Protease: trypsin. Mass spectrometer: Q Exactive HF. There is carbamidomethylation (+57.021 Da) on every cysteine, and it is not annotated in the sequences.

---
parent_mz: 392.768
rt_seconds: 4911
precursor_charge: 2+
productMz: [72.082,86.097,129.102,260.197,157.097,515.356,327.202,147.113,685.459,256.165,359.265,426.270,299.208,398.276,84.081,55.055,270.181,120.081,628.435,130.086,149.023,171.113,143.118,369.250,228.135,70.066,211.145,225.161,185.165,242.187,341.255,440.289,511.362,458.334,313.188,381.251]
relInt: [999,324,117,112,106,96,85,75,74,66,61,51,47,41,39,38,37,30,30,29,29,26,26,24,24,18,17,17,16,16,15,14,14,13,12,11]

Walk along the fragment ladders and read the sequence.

The 2+ precursor at m/z 392.768 corresponds to a neutral mass of 783.521 Da.

In the y series, reading runs from the C-terminus and begins at water plus a proton (19.018):
y1 147.113: +128.095 = K
y2 260.197: +113.084 = L/I
y3 359.265: +99.068 = V
y4 458.334: +99.069 = V
y5 515.356: +57.022 = G
y6 628.435: +113.079 = L/I
y7 685.459: +57.024 = G
Beyond the last y ion, up to the whole peptide (MH+): 99.07 = V

b ions: N-terminus first, starting mass one proton (1.007):
b 157.097: +156.090 = possibly R, or G + V
b 270.181: +113.084 = L/I
b 327.202: +57.021 = G
b 426.270: +99.068 = V
What remains between the final b ion and the whole peptide (MH+, less water)? 340.25 = residues left unassigned

Spectrum assigned to VGLGVVLK (calc. 783.522 Da). The steps do not tell L from I, so the letters chosen there are not shown by the ladders.

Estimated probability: 0.99
Peak identities:
* 72.082 = immonium V
* 86.097 = immonium L/I
* 129.102 = a2
* 260.197 = y2
* 157.097 = b2
* 515.356 = y5
* 327.202 = b4
* 147.113 = y1
* 685.459 = y7
* 256.165 = internal-GVV
* 359.265 = y3
* 426.270 = b5
* 299.208 = a4
* 398.276 = a5
* 84.081 = immonium K-NH3
* 270.181 = b3
* 628.435 = y6
* 130.086 = y1-NH3
* 171.113 = internal-GL
* 143.118 = internal-GL-CO
* 369.250 = internal-LGVV
* 228.135 = internal-GLG
* 242.187 = a3
* 341.255 = y3-H2O
* 458.334 = y4